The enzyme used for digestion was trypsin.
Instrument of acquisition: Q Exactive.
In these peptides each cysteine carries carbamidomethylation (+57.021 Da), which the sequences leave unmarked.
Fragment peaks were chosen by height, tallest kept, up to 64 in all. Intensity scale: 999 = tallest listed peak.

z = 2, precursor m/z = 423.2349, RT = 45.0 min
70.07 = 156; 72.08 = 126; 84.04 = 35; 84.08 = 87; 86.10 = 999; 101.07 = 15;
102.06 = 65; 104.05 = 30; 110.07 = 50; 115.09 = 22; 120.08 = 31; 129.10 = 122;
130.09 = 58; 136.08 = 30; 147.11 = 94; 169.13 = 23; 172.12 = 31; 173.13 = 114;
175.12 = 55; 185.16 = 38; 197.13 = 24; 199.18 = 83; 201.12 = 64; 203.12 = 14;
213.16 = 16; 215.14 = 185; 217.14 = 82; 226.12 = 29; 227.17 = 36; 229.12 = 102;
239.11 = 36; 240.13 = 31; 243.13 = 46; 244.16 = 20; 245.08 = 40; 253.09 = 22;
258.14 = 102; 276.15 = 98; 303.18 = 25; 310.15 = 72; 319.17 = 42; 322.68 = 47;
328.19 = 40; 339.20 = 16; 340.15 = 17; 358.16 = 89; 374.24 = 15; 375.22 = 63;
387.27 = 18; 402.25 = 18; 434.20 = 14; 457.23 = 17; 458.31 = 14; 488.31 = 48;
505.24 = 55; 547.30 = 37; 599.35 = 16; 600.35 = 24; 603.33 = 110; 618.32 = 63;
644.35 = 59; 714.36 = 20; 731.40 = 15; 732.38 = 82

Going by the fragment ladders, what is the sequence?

A precursor at m/z 423.2349 with charge 2+ means a neutral mass of 844.455 Da.

The y series is read from the C-terminus and starts from water plus a proton (19.018):
y1 147.11: +128.09 = K
y2 276.15: +129.04 = E
y3 375.22: +99.07 = V
y4 488.31: +113.09 = L/I
y5 603.33: +115.02 = D
y6 732.38: +129.05 = E
MH+ minus the last y ion: 113.08 = L/I

b ions read from the N-terminal end; the starting point is a proton (1.007):
b2 243.13: +242.12 = possibly E + L/I, or K + N
b3 358.16: +115.03 = D

The sequence assigned to this spectrum is LEDLVEK, and its computed mass is 844.454 Da. The mass differences alone cannot distinguish L from I.

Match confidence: near certain, 98%
Fragment matches: immonium V 72.08, immonium E-H2O 84.04, immonium K-NH3 84.08, immonium L/I 86.10, immonium E 102.06, y1-H2O 129.10, y1-NH3 130.09, y1 147.11, int(LV-CO) 185.16, int(DL-CO) 201.12, int(LV) 213.16, a2 215.14, int(DL) 229.12, b2 243.13, int(ED) 245.08, y2-H2O 258.14, y2 276.15, int(DLV) 328.19, b3-H2O 340.15, b3 358.16, y3 375.22, int(EDLV) 457.23, y4 488.31, y5 603.33, y6-H2O 714.36, y6 732.38